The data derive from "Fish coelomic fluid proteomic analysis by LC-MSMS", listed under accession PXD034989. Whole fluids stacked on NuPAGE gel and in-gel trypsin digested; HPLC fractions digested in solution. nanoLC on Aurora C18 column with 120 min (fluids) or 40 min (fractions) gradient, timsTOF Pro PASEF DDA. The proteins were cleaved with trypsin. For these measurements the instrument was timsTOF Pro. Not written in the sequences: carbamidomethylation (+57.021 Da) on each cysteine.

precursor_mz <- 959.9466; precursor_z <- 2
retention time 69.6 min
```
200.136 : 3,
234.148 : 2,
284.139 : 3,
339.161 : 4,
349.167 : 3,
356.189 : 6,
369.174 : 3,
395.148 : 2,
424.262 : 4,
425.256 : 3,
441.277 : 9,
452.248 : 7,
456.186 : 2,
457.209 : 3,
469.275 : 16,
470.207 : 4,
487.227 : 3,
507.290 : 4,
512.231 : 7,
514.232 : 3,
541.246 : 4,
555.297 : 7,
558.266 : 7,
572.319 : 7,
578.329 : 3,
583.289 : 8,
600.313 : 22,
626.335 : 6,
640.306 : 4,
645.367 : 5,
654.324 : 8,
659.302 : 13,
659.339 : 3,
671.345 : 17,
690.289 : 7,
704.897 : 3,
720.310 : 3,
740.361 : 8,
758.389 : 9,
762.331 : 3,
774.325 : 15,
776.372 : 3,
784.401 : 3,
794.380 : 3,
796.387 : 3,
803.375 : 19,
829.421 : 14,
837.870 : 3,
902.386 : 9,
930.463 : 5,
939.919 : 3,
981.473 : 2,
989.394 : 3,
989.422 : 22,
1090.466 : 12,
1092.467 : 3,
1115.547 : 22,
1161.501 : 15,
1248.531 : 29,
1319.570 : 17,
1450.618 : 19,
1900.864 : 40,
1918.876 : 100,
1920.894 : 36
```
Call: AGLNLMASATSQDFYDSK [0.99]
Formula: C82H127N21O30S
Intensity explained: 62%
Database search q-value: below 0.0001
Observed mass: 1917.879 Da
What each peak is: 234.15 [y2], 339.16 [b4-NH3], 349.17 [y3], 356.19 [b4], 441.28 [a5], 452.25 [b5-NH3], 469.28 [b5], 512.23 [y4], 572.32 [a6], 583.29 [b6-NH3], 600.31 [b6], 654.32 [b7-NH3], 659.30 [y5], 671.35 [b7], 758.39 [b8], 774.33 [y6], 829.42 [b9], 902.39 [y7], 930.46 [b10], 989.42 [y8], 1090.47 [y9], 1161.50 [y10], 1248.53 [y11], 1319.57 [y12], 1450.62 [y13], 1918.88 [parent]